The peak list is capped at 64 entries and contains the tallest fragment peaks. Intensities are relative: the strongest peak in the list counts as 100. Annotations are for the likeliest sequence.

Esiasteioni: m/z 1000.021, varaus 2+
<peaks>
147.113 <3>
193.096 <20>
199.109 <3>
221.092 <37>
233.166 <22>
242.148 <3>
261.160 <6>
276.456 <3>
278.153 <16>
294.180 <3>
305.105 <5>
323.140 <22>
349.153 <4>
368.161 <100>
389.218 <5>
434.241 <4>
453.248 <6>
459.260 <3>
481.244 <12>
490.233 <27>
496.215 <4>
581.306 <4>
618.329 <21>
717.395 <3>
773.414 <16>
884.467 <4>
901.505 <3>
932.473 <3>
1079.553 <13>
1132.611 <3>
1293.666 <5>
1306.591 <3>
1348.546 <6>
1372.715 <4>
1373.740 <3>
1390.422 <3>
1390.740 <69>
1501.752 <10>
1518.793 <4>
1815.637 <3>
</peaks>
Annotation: {"147.113": "y1", "193.096": "a2", "199.109": "PT internal", "221.092": "b2", "233.166": "FI-28 internal", "242.148": "IQ internal", "261.160": "FI internal", "278.153": "y2", "368.161": "b3", "389.218": "FIQ internal", "453.248": "a4", "459.260": "PTIF internal", "481.244": "b4", "490.233": "y4", "618.329": "y5", "717.395": "y6", "1079.553": "y9", "1372.715": "y12-18", "1390.740": "y12", "1518.793": "y13"}
Candidate: GYFIQPTIFTNVKPDMK (confidence 0.99)
Monoisotopic mass: 1998.0285 Da; Protein match: Aldehyde dehydrogenase (SMACR_08869, A0A8S8ZEQ2); Protein positions: 376-392; Order not shown by the fragments: G1-Y2, P6-I8, F9-N11, P14-D15

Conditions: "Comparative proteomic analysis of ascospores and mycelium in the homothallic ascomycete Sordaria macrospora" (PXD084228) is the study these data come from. The biological material was derived from Sordaria macrospora. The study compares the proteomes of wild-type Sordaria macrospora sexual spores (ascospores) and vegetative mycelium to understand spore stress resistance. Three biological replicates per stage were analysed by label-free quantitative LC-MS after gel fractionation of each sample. Experimental condition: genotype: wild type; medium: SWG medium. Digest: trypsin. Instrument: Q Exactive HF; fragmentation: HCD.